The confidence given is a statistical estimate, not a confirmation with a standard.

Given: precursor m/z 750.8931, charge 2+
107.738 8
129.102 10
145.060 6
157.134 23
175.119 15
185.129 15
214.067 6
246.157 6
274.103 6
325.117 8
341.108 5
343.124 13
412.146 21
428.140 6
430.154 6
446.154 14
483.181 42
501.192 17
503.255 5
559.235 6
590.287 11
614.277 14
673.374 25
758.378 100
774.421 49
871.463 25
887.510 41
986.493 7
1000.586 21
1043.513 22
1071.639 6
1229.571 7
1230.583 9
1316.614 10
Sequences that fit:
1) [-17.0265]-QSSGSALLTGNAGAKR: 0.90
Modifications: cyclisation to pyroglutamate on the N-terminus
Formula: C61H105N21O23
Monoisotopic mass: 1499.7692 Da
Explained intensity: 55%
Bonds covered: 7 of 15
Protein: Nephrocystin 3-like N-terminal domain-containing protein (ASPBRDRAFT_162737, A0A1L9U5M6)
Precursor neutral mass: 1499.772 Da
Fragment annotation:
145.060 internal SG
157.134 internal AL-CO
175.119 y1
185.129 internal AL
325.117 b4-H2O
343.124 b4
412.146 b5-H2O
430.154 b5
483.181 b6-H2O
501.192 b6
614.277 b7
673.374 y7
774.421 y8
887.510 y9
1000.586 y10
1071.639 y11

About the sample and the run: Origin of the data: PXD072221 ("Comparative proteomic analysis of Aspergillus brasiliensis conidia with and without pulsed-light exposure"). The sample material stems from Aspergillus brasiliensis CBS 101740. Sample details: strain: CBS 101740; material: conidia; treatment: untreated control; dose: 0 J/cm2. Digest: trypsin. The peptides were measured on Q Exactive HF.